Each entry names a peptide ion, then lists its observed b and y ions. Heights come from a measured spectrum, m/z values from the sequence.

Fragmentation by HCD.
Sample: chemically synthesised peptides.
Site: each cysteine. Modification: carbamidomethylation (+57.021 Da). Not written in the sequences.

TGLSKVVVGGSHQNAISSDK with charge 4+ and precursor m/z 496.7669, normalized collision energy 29
147.113 / 0.130 y(1)
159.076 / 0.170 b(2)
262.140 / 0.060 y(2)
272.160 / 0.040 b(3)
293.682 / 0.010 b(6)++
343.216 / 0.020 b(7)++
349.172 / 0.070 y(3)
359.193 / 0.040 b(4)
433.881 / 0.040 y(13)+++
436.204 / 0.280 y(4)
487.287 / 0.080 b(5)
500.246 / 0.110 y(9)++
542.625 / 0.050 y(16)+++
543.762 / 0.040 y(10)++
549.288 / 0.080 y(5)
571.636 / 0.090 y(17)+++
572.273 / 0.100 y(11)++
586.356 / 0.270 b(6)
600.784 / 1.000 y(12)++
609.330 / 0.110 y(18)+++
613.318 / 0.020 b(19)+++
620.325 / 0.060 y(6)
625.846 / 0.020 b(13)++
628.338 / 0.350 y(19)+++
650.318 / 0.600 y(13)++
682.868 / 0.050 b(14)++
685.424 / 0.280 b(7)
699.852 / 0.250 y(14)++
718.386 / 0.050 b(15)++
734.368 / 0.110 y(7)
749.386 / 0.180 y(15)++
784.493 / 0.020 b(8)
813.434 / 0.020 y(16)++
856.950 / 0.030 y(17)++
862.427 / 0.080 y(8)
999.485 / 0.020 y(9)
1200.560 / 0.040 y(12)

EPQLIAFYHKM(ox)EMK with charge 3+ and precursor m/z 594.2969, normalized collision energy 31
147.113 / 0.116 y(1)
278.153 / 0.174 y(2)
410.196 / 0.087 y(6)++
491.728 / 0.145 y(7)++
554.231 / 0.058 y(4)
565.262 / 0.261 y(8)++
600.781 / 1.000 y(9)++
657.323 / 0.783 y(10)++
682.326 / 0.145 y(5)
713.865 / 0.348 y(11)++
777.894 / 0.101 y(12)++
819.385 / 0.159 y(6)
982.448 / 0.130 y(7)
1129.517 / 0.072 y(8)
1200.554 / 0.058 y(9)

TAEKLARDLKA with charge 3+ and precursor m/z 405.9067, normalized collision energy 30
173.092 / 0.912 b(2)
218.150 / 0.281 y(2)
302.135 / 0.053 b(3)
331.234 / 0.333 y(3)
337.203 / 0.053 y(6)++
385.730 / 0.035 b(7)++
393.745 / 0.193 y(7)++
443.243 / 0.491 b(8)++
446.261 / 0.035 y(4)
457.793 / 0.579 y(8)++
499.785 / 0.105 b(9)++
522.314 / 1.000 y(9)++
543.314 / 0.053 b(5)
557.833 / 0.509 y(10)++
563.833 / 0.175 b(10)++
602.362 / 0.053 y(5)
673.399 / 0.298 y(6)
786.483 / 0.438 y(7)
885.479 / 0.053 b(8)
914.578 / 0.070 y(8)

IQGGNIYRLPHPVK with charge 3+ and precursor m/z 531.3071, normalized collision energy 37
147.113 / 0.420 y(1)
242.150 / 0.140 b(2)
246.181 / 0.180 y(2)
299.171 / 0.010 b(3)
343.234 / 1.000 y(3)
451.746 / 0.030 b(8)++
480.293 / 0.040 y(4)
561.843 / 0.020 y(9)++
577.346 / 0.080 y(5)
618.864 / 0.020 y(10)++
647.375 / 0.040 y(11)++
675.886 / 0.430 y(12)++
690.430 / 0.030 y(6)
723.404 / 0.020 b(13)++
739.915 / 0.210 y(13)++
846.531 / 0.040 y(7)
902.484 / 0.050 b(8)
1122.678 / 0.020 y(9)

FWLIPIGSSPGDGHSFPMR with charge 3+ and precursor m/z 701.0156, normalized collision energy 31
175.119 / 0.100 y(1)
306.159 / 0.250 y(2)
334.155 / 1.000 b(2)
403.212 / 0.150 y(3)
447.239 / 0.510 b(3)
550.281 / 0.060 y(4)
550.751 / 0.160 y(10)++
560.323 / 0.030 b(4)
594.267 / 0.050 y(11)++
637.313 / 0.070 y(5)
637.783 / 0.020 y(12)++
666.294 / 0.170 y(13)++
722.836 / 0.080 y(14)++
771.362 / 0.620 y(15)++
774.372 / 0.030 y(6)
827.904 / 0.050 y(16)++
831.393 / 0.160 y(7)
898.444 / 0.010 b(17)++
1003.441 / 0.050 y(9)
1100.494 / 0.370 y(10)
1187.526 / 0.080 y(11)
1274.558 / 0.050 y(12)
1331.580 / 0.220 y(13)
1444.664 / 0.020 y(14)
1541.717 / 0.020 y(15)

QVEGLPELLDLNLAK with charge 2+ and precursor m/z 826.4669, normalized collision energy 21
218.150 / 0.019 y(2)
228.134 / 0.130 b(2)
357.177 / 0.056 b(3)
414.198 / 0.056 b(4)
445.277 / 0.019 y(4)
527.282 / 0.426 b(5)
558.361 / 0.037 y(5)
563.329 / 0.148 y(10)++
673.388 / 0.074 y(6)
712.903 / 0.037 y(13)++
786.472 / 0.056 y(7)
899.556 / 0.037 y(8)
1125.651 / 1.000 y(10)
1238.735 / 0.019 y(11)
1295.757 / 0.074 y(12)
1424.800 / 0.111 y(13)

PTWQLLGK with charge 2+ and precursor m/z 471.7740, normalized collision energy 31
147.113 / 0.280 y(1)
199.108 / 0.520 b(2)
204.134 / 0.670 y(2)
317.218 / 0.430 y(3)
385.187 / 0.050 b(3)
430.302 / 0.410 y(4)
513.246 / 0.240 b(4)
558.361 / 0.230 y(5)
626.330 / 0.190 b(5)
739.414 / 0.030 b(6)
744.440 / 1.000 y(6)
845.488 / 0.970 y(7)

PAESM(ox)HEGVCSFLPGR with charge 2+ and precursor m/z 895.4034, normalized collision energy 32
169.097 / 0.180 b(2)
175.119 / 0.190 y(1)
232.140 / 0.080 y(2)
298.140 / 0.200 b(3)
329.193 / 1.000 y(3)
385.172 / 0.100 b(4)
442.277 / 0.200 y(4)
532.207 / 0.040 b(5)
589.346 / 0.100 y(5)
629.803 / 0.250 y(11)++
669.266 / 0.100 b(6)
676.378 / 0.130 y(6)
746.837 / 0.100 y(13)++
798.309 / 0.080 b(7)
811.359 / 0.100 y(14)++
836.408 / 0.420 y(7)
846.877 / 0.080 y(15)++
855.330 / 0.030 b(8)
935.477 / 0.120 y(8)
954.399 / 0.060 b(9)
992.498 / 0.960 y(9)
1114.429 / 0.030 b(10)
1121.541 / 0.670 y(10)
1258.600 / 0.570 y(11)
1461.614 / 0.090 b(13)
1492.667 / 0.030 y(13)

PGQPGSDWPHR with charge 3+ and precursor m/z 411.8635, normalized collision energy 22
155.081 / 0.090 b(2)
175.119 / 0.090 y(1)
205.119 / 0.250 y(3)++
283.140 / 0.450 b(3)
298.159 / 0.170 y(4)++
312.178 / 0.090 y(2)
355.672 / 0.030 y(5)++
380.193 / 0.050 b(4)
399.188 / 0.140 y(6)++
409.231 / 1.000 y(3)
427.699 / 0.040 y(7)++
437.214 / 0.040 b(5)
476.225 / 0.820 y(8)++
524.246 / 0.040 b(6)
568.765 / 0.080 y(10)++
595.310 / 0.150 y(4)
639.273 / 0.490 b(7)
710.337 / 0.060 y(5)
797.369 / 0.040 y(6)
825.353 / 0.050 b(8)
854.390 / 0.040 y(7)
951.443 / 0.060 y(8)

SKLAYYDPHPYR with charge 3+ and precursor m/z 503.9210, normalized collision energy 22
175.119 / 0.040 y(1)
216.134 / 0.110 b(2)
286.651 / 0.030 y(4)++
329.218 / 0.030 b(3)
335.177 / 1.000 y(5)++
400.255 / 0.030 b(4)
435.235 / 0.180 y(3)
474.222 / 0.030 y(7)++
538.264 / 0.020 b(9)++
555.754 / 0.070 y(8)++
563.319 / 0.020 b(5)
591.272 / 0.160 y(9)++
647.814 / 0.300 y(10)++
669.347 / 0.060 y(5)
784.374 / 0.010 y(6)
841.409 / 0.420 b(7)

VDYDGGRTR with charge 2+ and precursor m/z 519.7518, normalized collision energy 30
175.119 / 0.070 y(1)
215.103 / 0.050 b(2)
273.659 / 0.620 y(5)++
331.172 / 0.040 y(6)++
412.704 / 1.000 y(7)++
470.218 / 0.080 y(8)++
546.311 / 0.030 y(5)
661.338 / 0.040 y(6)
824.401 / 0.030 y(7)

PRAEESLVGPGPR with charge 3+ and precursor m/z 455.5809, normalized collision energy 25
213.627 / 0.260 y(4)++
242.137 / 0.170 y(5)++
272.172 / 0.020 y(2)
291.672 / 0.050 y(6)++
292.145 / 0.020 b(5)++
329.193 / 0.100 y(3)
335.661 / 0.080 b(6)++
392.203 / 0.080 b(7)++
426.246 / 0.460 y(4)
441.738 / 0.020 b(8)++
454.241 / 0.020 b(4)
470.248 / 0.020 b(9)++
483.267 / 1.000 y(5)
582.336 / 0.360 y(6)
583.283 / 0.060 b(5)
670.315 / 0.320 b(6)
695.420 / 0.020 y(7)
783.400 / 0.630 b(7)
882.468 / 0.100 b(8)
939.489 / 0.040 b(9)

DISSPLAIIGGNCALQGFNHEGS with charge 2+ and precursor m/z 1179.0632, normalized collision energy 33
229.118 / 0.460 b(2)
316.150 / 0.150 b(3)
403.182 / 0.140 b(4)
429.173 / 0.360 y(4)
500.235 / 0.110 b(5)
543.216 / 0.480 y(5)
613.319 / 0.140 b(6)
684.356 / 0.740 b(7)
690.284 / 0.190 y(6)
747.306 / 1.000 y(7)
797.440 / 0.430 b(8)
875.364 / 0.290 y(8)
977.976 / 0.180 y(19)++
988.448 / 0.390 y(9)
1059.485 / 0.230 y(10)
1219.516 / 0.180 y(11)
1390.580 / 0.240 y(13)
1447.602 / 0.660 y(14)
1560.686 / 0.280 y(15)